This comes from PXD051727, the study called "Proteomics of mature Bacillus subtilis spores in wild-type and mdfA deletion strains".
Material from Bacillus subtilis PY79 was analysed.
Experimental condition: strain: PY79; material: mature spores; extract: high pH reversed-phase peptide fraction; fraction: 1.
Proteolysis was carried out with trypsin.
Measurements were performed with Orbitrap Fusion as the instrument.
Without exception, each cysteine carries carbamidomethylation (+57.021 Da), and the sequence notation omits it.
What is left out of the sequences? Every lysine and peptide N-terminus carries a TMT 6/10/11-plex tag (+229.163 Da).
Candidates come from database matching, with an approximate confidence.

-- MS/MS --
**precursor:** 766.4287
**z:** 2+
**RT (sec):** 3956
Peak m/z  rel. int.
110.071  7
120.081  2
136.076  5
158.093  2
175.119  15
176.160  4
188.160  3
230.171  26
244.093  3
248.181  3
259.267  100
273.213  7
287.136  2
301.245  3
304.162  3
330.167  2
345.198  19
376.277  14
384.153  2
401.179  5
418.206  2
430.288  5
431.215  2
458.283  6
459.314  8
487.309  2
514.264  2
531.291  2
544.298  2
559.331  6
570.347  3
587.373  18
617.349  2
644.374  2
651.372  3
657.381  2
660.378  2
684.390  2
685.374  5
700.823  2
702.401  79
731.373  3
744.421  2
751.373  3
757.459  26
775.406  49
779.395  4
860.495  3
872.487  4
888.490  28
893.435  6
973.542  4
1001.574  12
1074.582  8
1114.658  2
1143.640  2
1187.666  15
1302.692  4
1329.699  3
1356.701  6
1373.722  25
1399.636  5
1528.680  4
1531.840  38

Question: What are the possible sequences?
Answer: DLTTDLIINER
Est. probability: 0.99

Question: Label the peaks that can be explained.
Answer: 158.093 = y1-NH3; 175.119 = y1; 230.171 = intact tag; 287.136 = y2-NH3; 304.162 = y2; 330.167 = int(TDL); 345.198 = b1; 401.179 = y3-NH3; 418.206 = y3; 430.288 = a2; 431.215 = int(LTTD); 458.283 = b2; 514.264 = y4-NH3; 531.291 = y4; 559.331 = b3; 644.374 = y5; 660.378 = b4; 757.459 = y6; 775.406 = b5; 860.495 = a6; 872.487 = y7; 888.490 = b6; 973.542 = y8; 1001.574 = b7; 1074.582 = y9; 1114.658 = b8; 1187.666 = y10

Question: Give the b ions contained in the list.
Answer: b1, b2, b3, b4, b5, b6, b7 and b8.

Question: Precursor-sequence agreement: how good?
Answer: Calc. m/z 766.4301, error -1.8 ppm.